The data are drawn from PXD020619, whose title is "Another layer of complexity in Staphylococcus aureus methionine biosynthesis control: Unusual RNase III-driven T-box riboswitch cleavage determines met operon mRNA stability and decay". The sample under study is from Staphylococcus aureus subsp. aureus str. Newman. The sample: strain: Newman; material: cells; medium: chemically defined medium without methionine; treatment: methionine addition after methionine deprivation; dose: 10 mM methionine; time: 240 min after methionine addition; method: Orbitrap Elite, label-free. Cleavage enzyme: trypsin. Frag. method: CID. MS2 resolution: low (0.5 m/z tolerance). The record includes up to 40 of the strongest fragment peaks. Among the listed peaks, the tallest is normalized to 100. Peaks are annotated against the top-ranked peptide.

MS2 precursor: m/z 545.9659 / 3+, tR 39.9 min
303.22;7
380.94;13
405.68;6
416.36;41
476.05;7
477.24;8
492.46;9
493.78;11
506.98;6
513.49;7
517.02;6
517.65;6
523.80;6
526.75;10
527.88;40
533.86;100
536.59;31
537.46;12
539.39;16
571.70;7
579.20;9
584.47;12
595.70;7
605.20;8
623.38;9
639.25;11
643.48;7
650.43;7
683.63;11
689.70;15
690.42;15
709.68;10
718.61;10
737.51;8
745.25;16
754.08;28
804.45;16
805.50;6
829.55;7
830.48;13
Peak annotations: 650.43 y6+, 737.51 y7+ +S, 477.24 y9++ +TD, 526.75 y10++ +V, 584.47 b5+, 683.63 b6+ +V, 493.78 b9++ +TDS
Possible peptides:
  TKQIIVTDSTSDLSK, probability 0.90
Mods: none
Share of listed intensity explained: 12%
Cleavages seen: 4 of 14
Source protein: DegV domain-containing protein SAV1425 (SAV1425, P67370)
Species: Staphylococcus aureus
Observed mass: 1634.876 Da
Residues the ladder does not order: T1-I5, T7-D8, T10-K15